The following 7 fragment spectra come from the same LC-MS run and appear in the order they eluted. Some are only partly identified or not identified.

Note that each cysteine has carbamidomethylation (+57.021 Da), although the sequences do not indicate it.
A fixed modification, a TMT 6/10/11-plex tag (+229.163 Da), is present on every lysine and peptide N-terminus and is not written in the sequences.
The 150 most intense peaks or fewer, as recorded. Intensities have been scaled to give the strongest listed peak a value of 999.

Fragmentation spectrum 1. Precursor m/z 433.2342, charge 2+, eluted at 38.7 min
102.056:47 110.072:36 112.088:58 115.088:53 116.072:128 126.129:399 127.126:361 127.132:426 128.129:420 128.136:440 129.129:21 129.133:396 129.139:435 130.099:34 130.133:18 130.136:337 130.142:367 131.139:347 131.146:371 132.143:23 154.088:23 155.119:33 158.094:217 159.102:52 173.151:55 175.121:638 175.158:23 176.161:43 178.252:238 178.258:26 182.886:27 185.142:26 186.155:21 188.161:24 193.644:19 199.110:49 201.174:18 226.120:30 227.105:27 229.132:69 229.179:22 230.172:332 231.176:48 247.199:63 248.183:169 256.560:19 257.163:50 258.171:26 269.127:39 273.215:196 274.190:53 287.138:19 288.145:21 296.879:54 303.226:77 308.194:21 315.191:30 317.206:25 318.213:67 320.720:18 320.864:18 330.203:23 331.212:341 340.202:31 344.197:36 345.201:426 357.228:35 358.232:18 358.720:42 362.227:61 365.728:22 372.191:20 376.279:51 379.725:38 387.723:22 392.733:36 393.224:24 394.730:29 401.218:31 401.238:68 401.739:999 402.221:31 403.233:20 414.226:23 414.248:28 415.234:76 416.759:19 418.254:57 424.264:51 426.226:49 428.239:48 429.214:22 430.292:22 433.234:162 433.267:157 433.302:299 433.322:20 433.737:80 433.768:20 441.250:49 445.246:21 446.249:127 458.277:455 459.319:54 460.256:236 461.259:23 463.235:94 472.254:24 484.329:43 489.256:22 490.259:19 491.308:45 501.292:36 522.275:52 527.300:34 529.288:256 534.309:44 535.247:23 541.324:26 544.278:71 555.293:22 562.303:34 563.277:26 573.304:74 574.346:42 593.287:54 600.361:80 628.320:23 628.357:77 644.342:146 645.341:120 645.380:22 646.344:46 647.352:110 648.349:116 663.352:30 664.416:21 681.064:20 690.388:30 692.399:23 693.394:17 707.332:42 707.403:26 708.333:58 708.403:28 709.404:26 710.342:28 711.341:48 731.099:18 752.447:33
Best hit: not identified
Precursor neutral mass: 864.454 Da

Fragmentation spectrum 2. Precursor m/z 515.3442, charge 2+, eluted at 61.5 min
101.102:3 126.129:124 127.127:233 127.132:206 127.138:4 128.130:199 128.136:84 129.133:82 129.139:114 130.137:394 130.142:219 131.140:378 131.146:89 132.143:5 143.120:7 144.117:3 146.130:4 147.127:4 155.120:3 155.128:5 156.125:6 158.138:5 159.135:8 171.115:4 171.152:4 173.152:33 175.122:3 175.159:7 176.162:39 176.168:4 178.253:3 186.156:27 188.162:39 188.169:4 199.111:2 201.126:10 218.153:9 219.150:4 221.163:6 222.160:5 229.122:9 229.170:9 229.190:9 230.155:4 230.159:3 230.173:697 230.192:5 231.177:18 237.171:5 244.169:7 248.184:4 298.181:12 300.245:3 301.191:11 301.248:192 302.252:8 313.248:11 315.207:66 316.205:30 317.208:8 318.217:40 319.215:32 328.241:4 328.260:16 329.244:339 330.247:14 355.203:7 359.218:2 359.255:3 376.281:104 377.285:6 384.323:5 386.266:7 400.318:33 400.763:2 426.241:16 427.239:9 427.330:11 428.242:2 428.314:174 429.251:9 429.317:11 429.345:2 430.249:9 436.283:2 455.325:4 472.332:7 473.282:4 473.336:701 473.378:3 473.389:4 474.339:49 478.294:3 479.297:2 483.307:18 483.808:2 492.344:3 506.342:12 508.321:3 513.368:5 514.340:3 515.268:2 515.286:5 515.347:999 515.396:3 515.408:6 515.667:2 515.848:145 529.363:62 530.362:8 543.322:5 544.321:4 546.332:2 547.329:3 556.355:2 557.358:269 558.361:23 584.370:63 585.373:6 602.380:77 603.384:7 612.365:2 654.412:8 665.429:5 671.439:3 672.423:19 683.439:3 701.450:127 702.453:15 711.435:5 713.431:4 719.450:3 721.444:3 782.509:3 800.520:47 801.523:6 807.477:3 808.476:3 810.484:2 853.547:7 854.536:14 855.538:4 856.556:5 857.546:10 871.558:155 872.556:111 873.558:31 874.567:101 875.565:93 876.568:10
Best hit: VVTGIRR (0.30)
Precursor neutral mass: 1028.674 Da
Fragment matches: 515.347 (parent++); 230.173 (cleaved tag); 130.137 (reporter ion); 131.140 (reporter ion); 329.244 (b1); 127.127 (reporter ion); 130.142 (reporter ion); 127.132 (reporter ion); 128.130 (reporter ion); 301.248 (a1); 428.314 (b2); 701.450 (y6); 126.129 (reporter ion); 129.139 (reporter ion); 131.146 (reporter ion); 128.136 (reporter ion); 129.133 (reporter ion); 602.380 (y5); 584.370 (y5-H2O); 529.363 (b3); 400.318 (a2); 231.177 (cleaved tag M+1); 702.453 (y6 M+1); 330.247 (b1 M+1); 506.342 (parent-H2O++); 429.317 (b2 M+1); 530.362 (b3 M+1); 302.252 (a1 M+1); 603.384 (y5 M+1); 585.373 (y5-H2O M+1); 132.143 (reporter ion M+1); 127.138 (reporter ion); 175.122 (y1); 683.439 (y6-H2O)

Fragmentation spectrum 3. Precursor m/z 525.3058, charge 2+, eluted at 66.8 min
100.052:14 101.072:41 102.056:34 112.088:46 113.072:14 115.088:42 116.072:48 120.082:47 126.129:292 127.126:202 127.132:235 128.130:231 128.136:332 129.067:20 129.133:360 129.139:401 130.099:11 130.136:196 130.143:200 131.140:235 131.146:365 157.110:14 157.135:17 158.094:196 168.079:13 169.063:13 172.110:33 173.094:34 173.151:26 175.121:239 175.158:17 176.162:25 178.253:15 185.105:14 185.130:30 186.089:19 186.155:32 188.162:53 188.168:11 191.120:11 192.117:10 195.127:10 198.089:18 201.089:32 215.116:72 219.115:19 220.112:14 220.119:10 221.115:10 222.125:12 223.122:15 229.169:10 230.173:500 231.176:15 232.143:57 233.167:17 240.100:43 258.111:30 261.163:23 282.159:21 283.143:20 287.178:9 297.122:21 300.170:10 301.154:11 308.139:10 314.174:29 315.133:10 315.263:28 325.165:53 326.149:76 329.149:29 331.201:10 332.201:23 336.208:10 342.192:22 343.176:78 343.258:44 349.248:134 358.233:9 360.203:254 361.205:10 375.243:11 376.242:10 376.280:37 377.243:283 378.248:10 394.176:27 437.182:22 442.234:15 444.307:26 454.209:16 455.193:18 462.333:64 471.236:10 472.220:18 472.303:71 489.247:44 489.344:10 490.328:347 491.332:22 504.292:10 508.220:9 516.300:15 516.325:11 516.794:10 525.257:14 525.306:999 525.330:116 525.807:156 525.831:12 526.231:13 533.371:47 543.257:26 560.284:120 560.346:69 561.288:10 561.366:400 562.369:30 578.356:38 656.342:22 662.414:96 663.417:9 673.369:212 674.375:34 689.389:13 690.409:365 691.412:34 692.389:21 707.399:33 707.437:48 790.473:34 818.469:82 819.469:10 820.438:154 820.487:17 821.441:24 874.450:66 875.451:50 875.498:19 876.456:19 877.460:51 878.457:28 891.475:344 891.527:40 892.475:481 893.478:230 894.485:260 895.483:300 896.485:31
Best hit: not identified
Precursor neutral mass: 1048.597 Da

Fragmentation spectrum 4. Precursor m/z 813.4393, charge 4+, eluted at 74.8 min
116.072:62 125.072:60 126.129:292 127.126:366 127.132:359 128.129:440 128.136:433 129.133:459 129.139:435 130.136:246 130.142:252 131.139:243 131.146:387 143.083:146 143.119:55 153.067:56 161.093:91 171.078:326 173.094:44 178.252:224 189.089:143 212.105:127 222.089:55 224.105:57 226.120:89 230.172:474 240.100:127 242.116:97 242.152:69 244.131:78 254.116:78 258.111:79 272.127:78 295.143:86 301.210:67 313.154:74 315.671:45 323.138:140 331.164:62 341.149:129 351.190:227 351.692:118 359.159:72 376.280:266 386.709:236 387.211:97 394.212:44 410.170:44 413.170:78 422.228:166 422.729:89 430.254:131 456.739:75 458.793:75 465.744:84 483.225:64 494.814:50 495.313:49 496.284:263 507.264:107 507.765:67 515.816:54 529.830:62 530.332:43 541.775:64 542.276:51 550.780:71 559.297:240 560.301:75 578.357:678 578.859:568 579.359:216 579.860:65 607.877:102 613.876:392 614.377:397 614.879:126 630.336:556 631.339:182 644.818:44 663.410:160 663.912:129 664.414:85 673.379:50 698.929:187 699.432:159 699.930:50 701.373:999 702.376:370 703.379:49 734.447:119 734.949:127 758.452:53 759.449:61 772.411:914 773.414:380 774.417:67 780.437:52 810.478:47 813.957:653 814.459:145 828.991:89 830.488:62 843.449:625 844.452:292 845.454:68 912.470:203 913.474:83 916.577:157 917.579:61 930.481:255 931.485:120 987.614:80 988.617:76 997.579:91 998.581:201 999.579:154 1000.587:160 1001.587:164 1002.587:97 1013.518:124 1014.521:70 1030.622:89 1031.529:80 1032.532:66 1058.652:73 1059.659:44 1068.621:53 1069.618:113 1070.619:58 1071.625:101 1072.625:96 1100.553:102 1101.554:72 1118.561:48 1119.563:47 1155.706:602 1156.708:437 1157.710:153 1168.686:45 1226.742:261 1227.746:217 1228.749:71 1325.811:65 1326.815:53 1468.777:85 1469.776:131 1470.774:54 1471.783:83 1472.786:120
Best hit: unassigned
Precursor neutral mass: 3249.728 Da

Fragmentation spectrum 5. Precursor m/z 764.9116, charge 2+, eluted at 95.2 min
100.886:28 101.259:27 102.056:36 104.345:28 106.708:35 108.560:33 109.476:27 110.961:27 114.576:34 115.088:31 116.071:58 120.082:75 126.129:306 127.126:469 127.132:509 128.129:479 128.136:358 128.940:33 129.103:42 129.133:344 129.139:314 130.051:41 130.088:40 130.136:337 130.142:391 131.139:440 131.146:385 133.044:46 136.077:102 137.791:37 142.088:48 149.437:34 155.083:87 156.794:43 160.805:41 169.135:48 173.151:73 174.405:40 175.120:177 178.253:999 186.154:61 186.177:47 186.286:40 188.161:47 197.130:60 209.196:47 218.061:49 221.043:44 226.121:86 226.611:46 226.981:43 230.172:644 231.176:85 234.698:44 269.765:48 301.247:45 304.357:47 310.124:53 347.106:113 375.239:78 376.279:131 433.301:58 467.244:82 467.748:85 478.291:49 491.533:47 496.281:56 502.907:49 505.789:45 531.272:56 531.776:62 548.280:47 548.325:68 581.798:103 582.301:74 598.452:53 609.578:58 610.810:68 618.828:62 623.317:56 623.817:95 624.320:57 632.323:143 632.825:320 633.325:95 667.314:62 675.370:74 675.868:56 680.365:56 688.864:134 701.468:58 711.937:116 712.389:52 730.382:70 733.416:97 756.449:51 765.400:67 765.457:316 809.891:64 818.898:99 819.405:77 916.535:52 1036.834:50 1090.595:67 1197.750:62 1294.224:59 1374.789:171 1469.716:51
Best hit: unidentified
Precursor neutral mass: 1527.809 Da

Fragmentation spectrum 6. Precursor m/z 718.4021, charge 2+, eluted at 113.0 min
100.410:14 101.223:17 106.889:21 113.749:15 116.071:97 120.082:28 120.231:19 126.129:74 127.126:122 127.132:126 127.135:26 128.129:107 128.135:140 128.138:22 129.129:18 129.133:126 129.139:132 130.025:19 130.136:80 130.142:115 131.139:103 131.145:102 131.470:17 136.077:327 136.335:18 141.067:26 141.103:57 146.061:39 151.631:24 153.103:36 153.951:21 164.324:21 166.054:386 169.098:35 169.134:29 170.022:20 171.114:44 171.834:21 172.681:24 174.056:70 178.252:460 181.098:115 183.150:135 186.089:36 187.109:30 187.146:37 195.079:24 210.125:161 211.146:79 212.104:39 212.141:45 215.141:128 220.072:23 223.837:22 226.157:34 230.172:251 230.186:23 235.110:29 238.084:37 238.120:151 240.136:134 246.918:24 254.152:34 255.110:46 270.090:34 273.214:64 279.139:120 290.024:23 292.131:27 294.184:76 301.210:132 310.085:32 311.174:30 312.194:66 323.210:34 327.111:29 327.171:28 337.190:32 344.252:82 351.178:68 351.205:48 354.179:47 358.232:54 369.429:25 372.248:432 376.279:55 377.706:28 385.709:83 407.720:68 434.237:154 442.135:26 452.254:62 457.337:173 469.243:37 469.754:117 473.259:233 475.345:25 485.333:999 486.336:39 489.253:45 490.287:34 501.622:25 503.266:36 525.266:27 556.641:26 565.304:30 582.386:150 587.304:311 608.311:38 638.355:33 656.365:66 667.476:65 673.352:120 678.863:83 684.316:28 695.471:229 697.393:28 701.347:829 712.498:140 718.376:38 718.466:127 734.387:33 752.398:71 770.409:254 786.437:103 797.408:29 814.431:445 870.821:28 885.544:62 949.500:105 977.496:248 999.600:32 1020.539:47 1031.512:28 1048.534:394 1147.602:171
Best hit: no reliable match
Precursor neutral mass: 1434.790 Da

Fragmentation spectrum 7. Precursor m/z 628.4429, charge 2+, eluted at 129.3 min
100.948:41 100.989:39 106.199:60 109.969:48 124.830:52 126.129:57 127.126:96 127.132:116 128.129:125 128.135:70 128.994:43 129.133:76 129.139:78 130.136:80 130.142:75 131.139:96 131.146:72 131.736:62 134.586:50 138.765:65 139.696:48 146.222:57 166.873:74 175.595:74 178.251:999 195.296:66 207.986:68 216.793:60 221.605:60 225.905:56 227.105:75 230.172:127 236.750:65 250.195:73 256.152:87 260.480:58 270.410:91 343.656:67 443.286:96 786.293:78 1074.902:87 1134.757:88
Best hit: no peptide assigned
Precursor neutral mass: 1254.871 Da

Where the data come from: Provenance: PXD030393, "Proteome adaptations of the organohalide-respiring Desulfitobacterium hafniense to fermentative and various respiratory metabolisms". Sample species: Desulfitobacterium hafniense DCB-2. Sample details: strain: DCB-2; material: cells; extract: OFF-Gel peptide fraction; fraction: 07. Protein cleavage by trypsin. The peptide ions were fragmented by HCD; the mass spectrometer was Orbitrap Fusion Lumos.